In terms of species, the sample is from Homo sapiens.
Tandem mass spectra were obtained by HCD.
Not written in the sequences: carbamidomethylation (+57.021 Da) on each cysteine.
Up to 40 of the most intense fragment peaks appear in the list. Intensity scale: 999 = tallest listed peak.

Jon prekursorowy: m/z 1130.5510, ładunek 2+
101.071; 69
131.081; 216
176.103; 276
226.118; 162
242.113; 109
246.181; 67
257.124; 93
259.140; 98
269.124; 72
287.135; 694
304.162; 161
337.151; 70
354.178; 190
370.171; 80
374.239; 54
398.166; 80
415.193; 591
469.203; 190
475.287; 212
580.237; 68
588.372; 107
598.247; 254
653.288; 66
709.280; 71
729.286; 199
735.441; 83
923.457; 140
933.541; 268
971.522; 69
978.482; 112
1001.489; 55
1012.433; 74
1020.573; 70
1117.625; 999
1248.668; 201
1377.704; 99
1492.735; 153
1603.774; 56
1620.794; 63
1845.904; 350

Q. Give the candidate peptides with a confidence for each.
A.
#1 GTQQPQQDEMPSPTFLTQVK - almost certain

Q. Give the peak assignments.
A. y10 (1117.625) | b3 (287.135) | b4 (415.193) | y16 (1845.904) | y8 (933.541) | int. PQQDE (598.247) | a2 (131.081) | y4 (475.287) | y11 (1248.668) | int. PQQDEM (729.286) | int. PQQD (469.203) | int. QQP (354.178) | int. QP (226.118) | y13 (1492.735) | y16^2 (923.457) | y17-H2O^2 (978.482) | y5 (588.372) | y12 (1377.704) | a3 (259.140) | int. QQ (257.124) | y6 (735.441) | b4-NH3 (398.166) | b9 (1012.433) | b3-H2O (269.124) | y9 (1020.573) | imm(Q) (101.071) | y2 (246.181) | y14 (1620.794) | y14-NH3 (1603.774) | y3 (374.239)

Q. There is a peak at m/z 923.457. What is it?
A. It is y16^2 at m/z 923.457: the last 16 residues (PQQDEMPSPTFLTQVK), charge 2+.

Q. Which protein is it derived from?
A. Apolipoprotein C-II (APOC2, P02655), residues 22 to 41.

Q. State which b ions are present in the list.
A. b3, b4 and b9.